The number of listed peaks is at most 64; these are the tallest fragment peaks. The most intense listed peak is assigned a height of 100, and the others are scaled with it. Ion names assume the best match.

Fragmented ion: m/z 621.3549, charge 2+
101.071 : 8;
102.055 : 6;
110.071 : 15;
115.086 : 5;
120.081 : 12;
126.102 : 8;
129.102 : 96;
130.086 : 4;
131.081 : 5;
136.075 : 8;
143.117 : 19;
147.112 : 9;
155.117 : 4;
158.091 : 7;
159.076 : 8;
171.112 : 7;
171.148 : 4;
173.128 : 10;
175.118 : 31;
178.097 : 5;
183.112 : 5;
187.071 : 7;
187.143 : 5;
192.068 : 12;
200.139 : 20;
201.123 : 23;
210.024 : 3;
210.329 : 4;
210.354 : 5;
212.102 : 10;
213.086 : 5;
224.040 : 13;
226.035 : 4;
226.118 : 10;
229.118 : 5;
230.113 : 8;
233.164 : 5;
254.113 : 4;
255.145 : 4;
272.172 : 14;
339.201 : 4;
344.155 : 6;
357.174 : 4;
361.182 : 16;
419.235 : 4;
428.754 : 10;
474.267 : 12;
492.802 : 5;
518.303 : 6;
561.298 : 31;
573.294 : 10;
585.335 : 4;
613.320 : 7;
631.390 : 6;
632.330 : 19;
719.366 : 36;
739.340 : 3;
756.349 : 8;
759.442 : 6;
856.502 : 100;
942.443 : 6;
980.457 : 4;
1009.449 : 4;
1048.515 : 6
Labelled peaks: 175.118 -> y(1) +R, 272.172 -> y(2) +P, 518.303 -> y(4) +FV, 631.390 -> y(5) +L, 759.442 -> y(6) +Q, 856.502 -> y(7) +P, 428.754 -> y(7)(2+), 492.802 -> y(8)(2+) +K, 187.071 -> b(2) +AD, 158.091 -> y(1)-17, 255.145 -> y(2)-17, 159.076 -> a(2), 230.113 -> a(3), 339.201 -> int. PQL, 585.335 -> int. PQLFV, 101.071 -> Imm-Q, 120.081 -> Imm-F
Interpretation: ADAKPQLFVPR (confidence 0.99)
Chemical formula: C57H92N16O15
Calculated mass: 1240.6928 Da
Observed mass: 1240.695 Da
Stretches of unproven order: A1-D2, F8-V9

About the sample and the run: Protease used: trypsin. The spectra were recorded on Q Exactive HF.